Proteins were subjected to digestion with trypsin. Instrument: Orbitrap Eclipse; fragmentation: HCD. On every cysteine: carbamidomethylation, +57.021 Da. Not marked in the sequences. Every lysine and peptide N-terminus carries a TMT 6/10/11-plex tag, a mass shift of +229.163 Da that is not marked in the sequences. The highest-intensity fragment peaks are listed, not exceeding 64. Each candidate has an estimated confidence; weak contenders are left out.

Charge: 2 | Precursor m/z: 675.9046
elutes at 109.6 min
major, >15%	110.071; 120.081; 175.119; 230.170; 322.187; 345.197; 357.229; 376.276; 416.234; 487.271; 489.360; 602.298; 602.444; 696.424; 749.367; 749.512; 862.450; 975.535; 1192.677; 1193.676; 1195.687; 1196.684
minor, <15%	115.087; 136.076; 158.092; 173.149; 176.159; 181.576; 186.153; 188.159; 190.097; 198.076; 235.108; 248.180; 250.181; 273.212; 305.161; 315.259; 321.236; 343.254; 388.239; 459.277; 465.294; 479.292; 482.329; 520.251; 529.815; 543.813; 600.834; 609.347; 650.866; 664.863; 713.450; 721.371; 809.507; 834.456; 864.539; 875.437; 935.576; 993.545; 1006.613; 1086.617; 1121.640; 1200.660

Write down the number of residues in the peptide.
8 amino acid residues.

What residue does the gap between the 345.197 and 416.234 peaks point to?
The spacing comes out at 71.037. That corresponds to alanine (A), residue mass 71.037.

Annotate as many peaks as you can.
* 120.081 = imm(F)
* 230.170 = tag ion
* 345.197 = b1+
* 376.276 = y1+
* 388.239 = a2+
* 416.234 = b2+
* 459.277 = a3+
* 487.271 = b3+
* 489.360 = y2+
* 602.298 = b4+
* 602.444 = y3+
* 721.371 = a5+
* 749.367 = b5+
* 749.512 = y4+
* 834.456 = a6+
* 862.450 = b6+
* 864.539 = y5+
* 935.576 = y6+
* 975.535 = b7+
* 1006.613 = y7+

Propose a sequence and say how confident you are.
DAADFLLK
Conf.: 0.99

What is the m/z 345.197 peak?
The m/z 345.197 peak is b1+, meaning the first residue (D), charge 1+.

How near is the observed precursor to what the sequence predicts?
Theoretical m/z 675.9053; mass error -1.0 ppm.

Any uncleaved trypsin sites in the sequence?
Count: 0.